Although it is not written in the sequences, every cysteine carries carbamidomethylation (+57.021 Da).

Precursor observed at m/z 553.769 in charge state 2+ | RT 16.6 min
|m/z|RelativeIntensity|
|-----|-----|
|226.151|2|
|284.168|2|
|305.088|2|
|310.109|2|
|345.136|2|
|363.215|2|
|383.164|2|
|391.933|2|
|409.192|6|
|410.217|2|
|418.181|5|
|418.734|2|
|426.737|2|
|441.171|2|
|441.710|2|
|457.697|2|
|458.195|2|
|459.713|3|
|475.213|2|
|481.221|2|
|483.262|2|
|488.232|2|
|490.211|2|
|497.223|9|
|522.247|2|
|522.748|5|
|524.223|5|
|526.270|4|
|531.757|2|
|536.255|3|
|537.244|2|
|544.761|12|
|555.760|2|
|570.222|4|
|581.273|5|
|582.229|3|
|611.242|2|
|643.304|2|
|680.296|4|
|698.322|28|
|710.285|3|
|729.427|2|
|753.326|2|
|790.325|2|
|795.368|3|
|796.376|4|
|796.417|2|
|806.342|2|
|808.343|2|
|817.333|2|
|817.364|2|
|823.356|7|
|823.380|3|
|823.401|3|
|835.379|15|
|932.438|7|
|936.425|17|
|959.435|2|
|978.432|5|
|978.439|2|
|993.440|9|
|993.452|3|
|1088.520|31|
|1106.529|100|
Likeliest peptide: LGTHGDNGAHK
ID confidence: 99%
Could also be: -
Elemental formula: C45H71N17O16; Share of listed intensity explained: 57%; Bond coverage: 6 of 10; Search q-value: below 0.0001; Residues whose order the peaks leave open: G5-D6, N7-A9, H10-K11
Fragment assignments: y2 284.168; y8-H2O^2 409.192; y9-H2O^2 459.713; y10-H2O^2 488.232; y10^2 497.223; y5 526.270; prec-H2O^2 544.761; b6 581.273; y7 698.322; a9 795.368; b9-NH3 806.342; y8-H2O 817.364; b9 823.380; y8 835.379; y9 936.425; y10 993.452; prec 1106.529

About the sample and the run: Sample from Caulobacter vibrioides NA1000. Protease: trypsin. Acquisition was done on timsTOF Pro.